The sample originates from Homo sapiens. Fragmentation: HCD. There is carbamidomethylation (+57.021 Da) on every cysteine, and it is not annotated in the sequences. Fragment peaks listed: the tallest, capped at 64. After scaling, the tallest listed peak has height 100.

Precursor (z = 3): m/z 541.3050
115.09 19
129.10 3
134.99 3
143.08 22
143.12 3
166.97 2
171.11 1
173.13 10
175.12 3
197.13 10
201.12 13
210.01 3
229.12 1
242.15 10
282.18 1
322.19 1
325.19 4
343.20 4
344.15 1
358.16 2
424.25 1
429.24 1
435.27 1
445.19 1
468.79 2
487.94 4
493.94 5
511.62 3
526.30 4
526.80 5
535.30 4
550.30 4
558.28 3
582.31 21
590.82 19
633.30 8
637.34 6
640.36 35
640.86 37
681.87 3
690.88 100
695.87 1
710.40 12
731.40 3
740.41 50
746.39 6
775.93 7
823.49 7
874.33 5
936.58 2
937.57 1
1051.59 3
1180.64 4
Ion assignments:
a2	115.09
b2	143.08
internal AV-CO	143.12
internal AV	171.11
internal VT-CO	173.13
y1	175.12
internal VT	201.12
internal VE	229.12
b3	242.15
y2	322.19
b4-H2O	325.19
b4	343.20
internal VED	344.15
internal EDL	358.16
b5-H2O	424.25
internal VTVE	429.24
internal TVED	445.19
y7 2+	468.79
y8 2+	526.30
y8 2+ iso1	526.80
prec-H2O 3+	535.30
y4	582.31
y9 2+	590.82
y10 2+	640.36
y10 2+ iso1	640.86
y11-H2O 2+	681.87
y11 2+	690.88
y5	710.40
y12-H2O 2+	731.40
y12 2+	740.41
y13 2+	775.93
y6	823.49
y7	936.58
y9	1180.64
Ranked matches:
  AAVTVEDLIKPYFR (confident)
Precursor mass error: +3.5 ppm; Matched intensity: 85%; Protein match: Sodium-coupled monocarboxylate transporter 1 (SLC5A8, Q8N695); Protein positions: 361-374